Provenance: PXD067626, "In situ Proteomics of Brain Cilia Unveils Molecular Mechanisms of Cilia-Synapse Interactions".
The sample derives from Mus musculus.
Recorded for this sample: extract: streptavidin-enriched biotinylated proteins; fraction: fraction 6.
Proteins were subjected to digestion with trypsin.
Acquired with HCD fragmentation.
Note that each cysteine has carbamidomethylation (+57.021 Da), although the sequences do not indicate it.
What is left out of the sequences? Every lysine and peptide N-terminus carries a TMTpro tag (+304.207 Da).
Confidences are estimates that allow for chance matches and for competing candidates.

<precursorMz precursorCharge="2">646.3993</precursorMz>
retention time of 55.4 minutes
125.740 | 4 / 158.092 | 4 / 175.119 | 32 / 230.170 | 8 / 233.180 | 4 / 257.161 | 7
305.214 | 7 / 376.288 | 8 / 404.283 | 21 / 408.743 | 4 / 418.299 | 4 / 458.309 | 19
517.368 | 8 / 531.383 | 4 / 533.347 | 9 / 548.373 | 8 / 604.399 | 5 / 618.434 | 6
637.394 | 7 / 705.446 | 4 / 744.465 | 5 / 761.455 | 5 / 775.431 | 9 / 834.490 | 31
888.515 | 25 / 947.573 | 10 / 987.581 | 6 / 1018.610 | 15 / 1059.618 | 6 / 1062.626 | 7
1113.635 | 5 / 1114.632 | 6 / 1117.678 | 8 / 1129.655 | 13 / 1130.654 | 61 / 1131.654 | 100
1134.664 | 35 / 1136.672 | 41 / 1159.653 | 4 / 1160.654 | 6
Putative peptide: VLSTELAVR - secure, 99%
Modifications: only the fixed ones | Molecular formula: C51[13C]7H103N13[15N]2O17 | Matched intensity: 38% | Backbone bonds with an ion: 8 of 8 | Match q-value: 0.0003 | Taxon: Mus musculus | Peptide ends: one end was not made by the enzyme | Stretches of unproven order: none
Fragment annotation:
125.740 | 4 <unknown> / 158.092 | 4 <y1-NH3+> / 175.119 | 32 <y1+> / 230.170 | 8 <unknown> / 233.180 | 4 <unknown> / 257.161 | 7 <y2-NH3+>
305.214 | 7 <cleaved tag> / 376.288 | 8 <a1+> / 404.283 | 21 <b1+> / 408.743 | 4 <unknown> / 418.299 | 4 <unknown> / 458.309 | 19 <y4+>
517.368 | 8 <b2+> / 531.383 | 4 <unknown> / 533.347 | 9 <unknown> / 548.373 | 8 <unknown> / 604.399 | 5 <b3+> / 618.434 | 6 <unknown>
637.394 | 7 <prec-H2O++> / 705.446 | 4 <b4+> / 744.465 | 5 <unknown> / 761.455 | 5 <unknown> / 775.431 | 9 <y7+> / 834.490 | 31 <b5+>
888.515 | 25 <y8+> / 947.573 | 10 <b6+> / 987.581 | 6 <unknown> / 1018.610 | 15 <b7+> / 1059.618 | 6 <unknown> / 1062.626 | 7 <unknown>
1113.635 | 5 <unknown> / 1114.632 | 6 <unknown> / 1117.678 | 8 <b8+> / 1129.655 | 13 <unknown> / 1130.654 | 61 <unknown> / 1131.654 | 100 <unknown>
1134.664 | 35 <unknown> / 1136.672 | 41 <unknown> / 1159.653 | 4 <unknown> / 1160.654 | 6 <unknown>